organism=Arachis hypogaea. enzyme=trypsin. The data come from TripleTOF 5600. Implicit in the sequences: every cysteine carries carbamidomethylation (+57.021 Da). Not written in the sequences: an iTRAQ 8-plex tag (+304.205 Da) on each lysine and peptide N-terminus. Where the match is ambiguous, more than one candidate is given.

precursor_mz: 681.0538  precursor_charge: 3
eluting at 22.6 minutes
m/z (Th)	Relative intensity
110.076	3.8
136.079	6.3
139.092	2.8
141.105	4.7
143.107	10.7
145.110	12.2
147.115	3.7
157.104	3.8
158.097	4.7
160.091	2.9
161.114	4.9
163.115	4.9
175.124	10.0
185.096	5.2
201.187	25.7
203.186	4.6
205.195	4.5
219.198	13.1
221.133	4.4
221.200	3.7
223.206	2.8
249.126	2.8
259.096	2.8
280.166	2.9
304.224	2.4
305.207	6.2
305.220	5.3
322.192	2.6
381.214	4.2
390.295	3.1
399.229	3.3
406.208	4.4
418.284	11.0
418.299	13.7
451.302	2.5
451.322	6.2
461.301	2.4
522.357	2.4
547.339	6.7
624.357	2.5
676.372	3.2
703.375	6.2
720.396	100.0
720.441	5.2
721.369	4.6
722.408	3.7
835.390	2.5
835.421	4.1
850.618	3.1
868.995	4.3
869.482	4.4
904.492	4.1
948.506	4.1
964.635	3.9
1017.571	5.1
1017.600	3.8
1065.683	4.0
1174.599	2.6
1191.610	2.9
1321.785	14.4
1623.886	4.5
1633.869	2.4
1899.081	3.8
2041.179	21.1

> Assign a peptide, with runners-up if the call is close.
1. IKNEIDPSLTFR	99%

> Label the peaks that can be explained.
322.192 is y2, 390.295 is a1, 406.208 is y3-17, 418.299 is b1, 547.339 is b4^2, 703.375 is y6-17, 720.396 is y6, 835.421 is y7, 948.506 is y8, 964.635 is b3, 1191.610 is y10, 1321.785 is b6, 1623.886 is y11, 2041.179 is precursor

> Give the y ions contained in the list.
y2, y6, y7, y8, y10 and y11.

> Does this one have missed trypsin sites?
1 missed: after K2.